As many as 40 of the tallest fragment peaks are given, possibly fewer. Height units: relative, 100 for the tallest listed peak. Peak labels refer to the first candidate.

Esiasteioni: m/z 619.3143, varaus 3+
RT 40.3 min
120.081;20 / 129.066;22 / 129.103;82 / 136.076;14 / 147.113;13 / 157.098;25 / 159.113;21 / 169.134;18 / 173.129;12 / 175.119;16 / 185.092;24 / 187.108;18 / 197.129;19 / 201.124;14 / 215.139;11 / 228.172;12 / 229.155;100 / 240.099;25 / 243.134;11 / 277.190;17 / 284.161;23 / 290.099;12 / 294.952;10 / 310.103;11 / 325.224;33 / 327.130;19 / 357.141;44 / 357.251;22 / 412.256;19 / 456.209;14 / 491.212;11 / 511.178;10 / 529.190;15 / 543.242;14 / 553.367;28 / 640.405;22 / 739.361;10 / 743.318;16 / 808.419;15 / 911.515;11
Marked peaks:
| m/z | ion |
|---|---|
| 229.16 | y2 |
| 240.10 | b2-H2O |
| 277.19 | y5²⁺ |
| 284.16 | internal VSP |
| 290.10 | internal SSD |
| 325.22 | internal PVK |
| 327.13 | b3-H2O |
| 357.14 | internal PSGD |
| 357.25 | y3 |
| 412.26 | internal SPVK |
| 456.21 | internal PSGDV |
| 529.19 | b5-H2O |
| 543.24 | internal PSGDVS |
| 553.37 | y5 |
| 640.41 | y6 |
| 743.32 | b7-H2O |
| 911.52 | y9 |
Match: EQSSDLTPSGDVSPVKPL - 90%
Elemental formula: C79H130N20O31; Calculated monoisotopic mass: 1854.9211 Da; Mass error: -0.0 ppm; Bonds covered: 5 of 17; Protein: Microprocessor complex subunit DGCR8 (DGCR8, Q8WYQ5); Location: 365-382; Organism: Homo sapiens; Observed mass: 1854.921 Da

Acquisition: Sample organism: Homo sapiens. Fragmented using HCD.